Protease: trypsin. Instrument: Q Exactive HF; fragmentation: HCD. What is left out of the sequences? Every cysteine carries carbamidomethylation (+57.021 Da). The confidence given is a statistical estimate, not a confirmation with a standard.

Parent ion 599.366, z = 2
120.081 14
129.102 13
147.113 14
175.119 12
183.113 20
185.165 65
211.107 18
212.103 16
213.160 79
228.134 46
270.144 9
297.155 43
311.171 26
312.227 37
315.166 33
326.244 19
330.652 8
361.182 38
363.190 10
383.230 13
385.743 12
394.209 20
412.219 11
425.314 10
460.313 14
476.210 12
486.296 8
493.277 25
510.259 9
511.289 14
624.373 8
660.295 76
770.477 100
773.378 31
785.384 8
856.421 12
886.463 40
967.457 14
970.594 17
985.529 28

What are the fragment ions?
m/z 147.113: y1
m/z 460.313: y4
m/z 770.477: y7
m/z 385.743: y7^2+
m/z 970.594: y9
m/z 228.134: b2
m/z 315.166: b3
m/z 129.102: y1-H2O
m/z 211.107: b2-NH3
m/z 297.155: b3-H2O
m/z 311.171: int PNV
m/z 412.219: int NSLP
m/z 511.289: int PNVTV
m/z 624.373: int PNVTVL

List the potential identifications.
- LNSLPNVTVLK (prob. 98%)

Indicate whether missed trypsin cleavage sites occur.
No.